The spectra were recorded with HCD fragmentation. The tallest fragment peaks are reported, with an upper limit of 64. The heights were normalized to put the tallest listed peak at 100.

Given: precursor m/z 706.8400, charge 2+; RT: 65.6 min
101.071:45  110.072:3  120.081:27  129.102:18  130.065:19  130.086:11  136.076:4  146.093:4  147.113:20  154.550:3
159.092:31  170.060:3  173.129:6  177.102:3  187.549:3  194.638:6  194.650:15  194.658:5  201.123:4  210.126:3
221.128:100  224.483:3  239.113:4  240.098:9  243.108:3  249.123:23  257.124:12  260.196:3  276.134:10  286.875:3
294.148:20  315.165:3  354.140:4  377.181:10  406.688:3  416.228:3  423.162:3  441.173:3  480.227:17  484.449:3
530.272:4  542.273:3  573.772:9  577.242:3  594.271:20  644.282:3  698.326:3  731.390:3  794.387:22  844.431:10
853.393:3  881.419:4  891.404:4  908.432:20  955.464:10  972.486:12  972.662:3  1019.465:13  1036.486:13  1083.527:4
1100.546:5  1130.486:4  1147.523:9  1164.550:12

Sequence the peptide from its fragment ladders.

Precursor: m/z 706.8400; charge: 2+; neutral mass: 1411.665 Da.

y ladder, starting at 19.018 for water plus a proton, read from the C-terminus:
y1 147.113: +128.095 = K
y2 294.148: +147.035 = M(+15.99)
y3 480.227: +186.079 = W
y4 594.271: +114.044 = N
y6 794.387: +200.116 = possibly L/I + S, or T + V
y7 908.432: +114.045 = N
y8 1036.486: +128.054 = Q
y9 1164.550: +128.064 = Q
MH+ minus the last y ion: 248.12 = possibly F + T

Reading from the N-terminal end, the b series starts at a proton (1.007):
b2 249.123: +248.116 = possibly F + T
b3 377.181: +128.058 = Q

Partial sequence: <248.116>QQN<200.116>NWM(+15.99)K.

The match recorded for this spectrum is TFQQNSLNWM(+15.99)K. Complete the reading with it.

248.116 Da is TF, whose residues add up to 248.116.
200.116 Da is SL, whose residues add up to 200.116.
The whole peptide comes to 1411.655 Da, against 1411.665 measured.

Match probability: 90%
Peak annotations:
- 101.071: Q immonium
- 120.081: F immonium
- 129.102: y1-H2O
- 130.086: y1-NH3
- 147.113: y1
- 159.092: W immonium
- 173.129: SL-CO internal
- 201.123: SL internal
- 221.128: a2
- 243.108: QN internal
- 249.123: b2
- 257.124: QQ internal
- 276.134: FQ internal
- 294.148: y2
- 315.165: NSL internal
- 377.181: b3
- 416.228: y3-CH4SO
- 480.227: y3
- 530.272: y4-CH4SO
- 573.772: y9-H2O^2+
- 577.242: y4-NH3
- 594.271: y4
- 698.326: precursor-NH3^2+
- 794.387: y6
- 844.431: y7-CH4SO
- 891.404: y7-NH3
- 908.432: y7
- 972.486: y8-CH4SO
- 1019.465: y8-NH3
- 1036.486: y8
- 1100.546: y9-CH4SO
- 1147.523: y9-NH3
- 1164.550: y9